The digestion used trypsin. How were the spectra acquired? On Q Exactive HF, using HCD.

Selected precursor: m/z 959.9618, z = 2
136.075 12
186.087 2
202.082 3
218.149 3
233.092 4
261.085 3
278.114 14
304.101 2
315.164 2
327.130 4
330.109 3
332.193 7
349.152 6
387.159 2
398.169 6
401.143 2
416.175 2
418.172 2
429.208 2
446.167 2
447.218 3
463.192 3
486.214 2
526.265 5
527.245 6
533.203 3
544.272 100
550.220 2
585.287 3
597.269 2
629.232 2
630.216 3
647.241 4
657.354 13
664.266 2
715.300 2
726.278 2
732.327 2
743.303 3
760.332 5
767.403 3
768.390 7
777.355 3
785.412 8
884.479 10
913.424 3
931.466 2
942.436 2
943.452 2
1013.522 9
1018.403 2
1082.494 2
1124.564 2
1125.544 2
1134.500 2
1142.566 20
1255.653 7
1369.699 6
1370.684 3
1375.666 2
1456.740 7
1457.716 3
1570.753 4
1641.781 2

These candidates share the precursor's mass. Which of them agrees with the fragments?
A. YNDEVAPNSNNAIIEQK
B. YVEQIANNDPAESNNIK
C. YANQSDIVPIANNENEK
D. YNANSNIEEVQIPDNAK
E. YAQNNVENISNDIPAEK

Option D. Matching the b and y ions to the spectrum gives 2 for A, 0 for B, 3 for C, 22 for D and 0 for E.

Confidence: very high
Ion assignments: immonium Y 136.075 | NA internal 186.087 | NS internal 202.082 | y2 218.149 | b2-NH3 261.085 | b2 278.114 | y3-NH3 315.164 | PDN internal 327.130 | y3 332.193 | b3 349.152 | NANS internal 387.159 | PDNA internal 398.169 | y4-H2O 429.208 | b4-NH3 446.167 | y4 447.218 | b4 463.192 | y5-H2O 526.265 | y5-NH3 527.245 | b5-NH3 533.203 | y5 544.272 | b5 550.220 | b6-NH3 647.241 | y6 657.354 | b6 664.266 | b7-NH3 760.332 | y7-H2O 767.403 | y7-NH3 768.390 | b7 777.355 | y7 785.412 | y8 884.479 | y9 1013.522 | b9-NH3 1018.403 | y10-H2O 1124.564 | y10-NH3 1125.544 | b10 1134.500 | y10 1142.566 | y11 1255.653 | y12 1369.699 | b12 1375.666 | y13 1456.740 | y14 1570.753 | y15 1641.781